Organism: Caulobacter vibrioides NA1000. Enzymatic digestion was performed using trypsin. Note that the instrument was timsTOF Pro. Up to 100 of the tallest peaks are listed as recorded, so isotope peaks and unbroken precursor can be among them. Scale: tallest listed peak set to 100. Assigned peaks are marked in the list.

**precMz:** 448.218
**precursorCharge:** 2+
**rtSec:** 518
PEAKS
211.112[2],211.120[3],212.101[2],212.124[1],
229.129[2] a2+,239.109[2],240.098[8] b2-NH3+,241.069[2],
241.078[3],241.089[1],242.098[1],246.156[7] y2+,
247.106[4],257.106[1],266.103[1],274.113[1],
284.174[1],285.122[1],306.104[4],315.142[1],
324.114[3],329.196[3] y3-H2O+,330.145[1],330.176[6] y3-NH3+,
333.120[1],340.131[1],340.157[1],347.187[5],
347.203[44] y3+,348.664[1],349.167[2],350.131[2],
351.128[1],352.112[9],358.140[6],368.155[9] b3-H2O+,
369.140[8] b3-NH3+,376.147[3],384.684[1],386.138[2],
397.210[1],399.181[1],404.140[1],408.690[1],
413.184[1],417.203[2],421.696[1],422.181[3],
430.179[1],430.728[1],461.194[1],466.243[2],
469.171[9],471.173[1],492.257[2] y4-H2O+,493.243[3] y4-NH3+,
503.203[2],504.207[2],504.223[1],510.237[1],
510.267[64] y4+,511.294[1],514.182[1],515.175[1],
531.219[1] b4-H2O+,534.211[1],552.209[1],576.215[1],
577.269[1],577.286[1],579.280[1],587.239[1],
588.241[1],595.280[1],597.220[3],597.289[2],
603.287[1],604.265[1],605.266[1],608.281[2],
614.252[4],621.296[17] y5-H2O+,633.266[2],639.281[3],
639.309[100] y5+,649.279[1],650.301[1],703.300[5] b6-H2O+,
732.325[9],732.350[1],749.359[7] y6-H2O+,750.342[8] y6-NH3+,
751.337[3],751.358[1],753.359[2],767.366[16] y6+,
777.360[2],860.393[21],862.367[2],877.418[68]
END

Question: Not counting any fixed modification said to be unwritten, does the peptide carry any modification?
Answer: Modifications to report: none.

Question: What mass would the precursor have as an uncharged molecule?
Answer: 894.421 Da [(m/z − 1.00728) × 2].

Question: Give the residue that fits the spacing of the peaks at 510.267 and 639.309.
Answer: Delta = 129.042; match: glutamate (E) (residue mass 129.043).

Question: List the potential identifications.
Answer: QQEYTAR (99%)

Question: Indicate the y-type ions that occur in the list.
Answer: y2, y3, y4, y5 and y6.

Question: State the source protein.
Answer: Old yellow enzyme (OYE)-family NADH:flavin oxidoreductase (CCNA_02213, A0A0H3C8H7), residues 226 to 232.

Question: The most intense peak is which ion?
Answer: What appears at m/z 639.309 is y5+, namely the last 5 residues (EYTAR), charge 1+.